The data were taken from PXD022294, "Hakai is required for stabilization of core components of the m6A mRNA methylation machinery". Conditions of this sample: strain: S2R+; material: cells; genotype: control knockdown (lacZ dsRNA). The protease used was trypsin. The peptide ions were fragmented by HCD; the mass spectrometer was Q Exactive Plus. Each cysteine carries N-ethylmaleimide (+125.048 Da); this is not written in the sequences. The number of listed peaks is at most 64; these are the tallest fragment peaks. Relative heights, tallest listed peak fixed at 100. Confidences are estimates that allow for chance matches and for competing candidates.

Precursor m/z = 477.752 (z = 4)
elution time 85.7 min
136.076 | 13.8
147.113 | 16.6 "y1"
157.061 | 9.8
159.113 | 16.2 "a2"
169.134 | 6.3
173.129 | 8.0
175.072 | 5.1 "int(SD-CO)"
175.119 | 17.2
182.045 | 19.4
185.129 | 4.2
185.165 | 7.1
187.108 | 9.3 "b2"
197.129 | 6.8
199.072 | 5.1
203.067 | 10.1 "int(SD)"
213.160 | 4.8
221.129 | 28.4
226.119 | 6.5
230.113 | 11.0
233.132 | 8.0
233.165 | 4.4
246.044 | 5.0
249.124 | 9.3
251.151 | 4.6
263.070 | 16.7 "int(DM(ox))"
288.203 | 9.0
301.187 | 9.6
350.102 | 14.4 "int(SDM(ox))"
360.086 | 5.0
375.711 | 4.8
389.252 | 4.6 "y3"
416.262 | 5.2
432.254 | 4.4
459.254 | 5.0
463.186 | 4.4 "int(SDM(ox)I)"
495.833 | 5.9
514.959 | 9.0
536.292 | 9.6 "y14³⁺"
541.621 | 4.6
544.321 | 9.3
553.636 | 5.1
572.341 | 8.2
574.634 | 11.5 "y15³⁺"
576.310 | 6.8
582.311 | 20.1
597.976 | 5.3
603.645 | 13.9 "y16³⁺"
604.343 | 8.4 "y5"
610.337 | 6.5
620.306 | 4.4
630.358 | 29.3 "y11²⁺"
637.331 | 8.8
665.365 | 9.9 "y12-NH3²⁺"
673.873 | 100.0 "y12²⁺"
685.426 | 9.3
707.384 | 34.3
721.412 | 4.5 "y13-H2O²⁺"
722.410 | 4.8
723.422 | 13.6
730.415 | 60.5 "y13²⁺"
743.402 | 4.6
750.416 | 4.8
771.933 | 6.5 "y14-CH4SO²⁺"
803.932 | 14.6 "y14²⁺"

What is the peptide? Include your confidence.
VSDM(ox)ISGLRESISQNKK (0.99)

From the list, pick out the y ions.
y1, y3, y5, y11, y12, y13, y14, y15 and y16.